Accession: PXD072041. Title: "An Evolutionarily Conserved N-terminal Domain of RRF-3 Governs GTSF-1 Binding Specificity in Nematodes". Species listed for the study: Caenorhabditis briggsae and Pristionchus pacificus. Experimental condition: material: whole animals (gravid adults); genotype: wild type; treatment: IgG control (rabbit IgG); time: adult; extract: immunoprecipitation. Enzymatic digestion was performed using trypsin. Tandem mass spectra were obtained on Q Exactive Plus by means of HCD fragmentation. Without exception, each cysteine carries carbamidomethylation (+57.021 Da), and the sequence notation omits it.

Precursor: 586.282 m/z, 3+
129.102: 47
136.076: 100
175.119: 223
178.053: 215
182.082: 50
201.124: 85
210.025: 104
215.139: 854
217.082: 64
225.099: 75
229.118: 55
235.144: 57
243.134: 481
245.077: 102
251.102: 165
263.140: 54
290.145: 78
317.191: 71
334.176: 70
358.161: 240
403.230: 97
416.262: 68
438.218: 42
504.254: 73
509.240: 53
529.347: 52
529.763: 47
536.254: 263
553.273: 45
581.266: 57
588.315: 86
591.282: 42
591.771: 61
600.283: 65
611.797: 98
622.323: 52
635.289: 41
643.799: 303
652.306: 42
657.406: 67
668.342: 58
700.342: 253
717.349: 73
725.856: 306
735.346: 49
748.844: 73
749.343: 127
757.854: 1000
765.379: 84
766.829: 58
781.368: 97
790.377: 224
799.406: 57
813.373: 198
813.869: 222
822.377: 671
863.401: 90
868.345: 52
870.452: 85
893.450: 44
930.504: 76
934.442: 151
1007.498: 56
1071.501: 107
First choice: IEDLSQHAQM(+15.99)NAIDR - 99%
Formula: C71H117N23O27S
Calculated mass: 1755.8210 Da
Matched intensity: 77%
Species: Pristionchus pacificus
Precursor neutral mass: 1755.824 Da
Explained peaks:
* 175.119 = y1
* 290.145 = y2
* 403.230 = y3
* 588.315 = y5
* 735.346 = y6
* 863.401 = y7
* 934.442 = y8
* 1071.501 = y9
* 536.254 = y9(2+)
* 600.283 = y10(2+)
* 643.799 = y11(2+)
* 700.342 = y12(2+)
* 757.854 = y13(2+)
* 822.377 = y14(2+)
* 243.134 = b2
* 358.161 = b3
* 799.406 = y7-CH4SO
* 1007.498 = y9-CH4SO
* 504.254 = y9-CH4SO(2+)
* 591.282 = y10-H2O(2+)
* 591.771 = y10-NH3(2+)
* 611.797 = y11-CH4SO(2+)
* 635.289 = y11-NH3(2+)
* 668.342 = y12-CH4SO(2+)
* 725.856 = y13-CH4SO(2+)
* 748.844 = y13-H2O(2+)
* 749.343 = y13-NH3(2+)
* 790.377 = y14-CH4SO(2+)
* 813.373 = y14-H2O(2+)
* 813.869 = y14-NH3(2+)
* 215.139 = a2
* 201.124 = int. LS
* 217.082 = int. ED-CO
* 229.118 = int. DL
* 245.077 = int. ED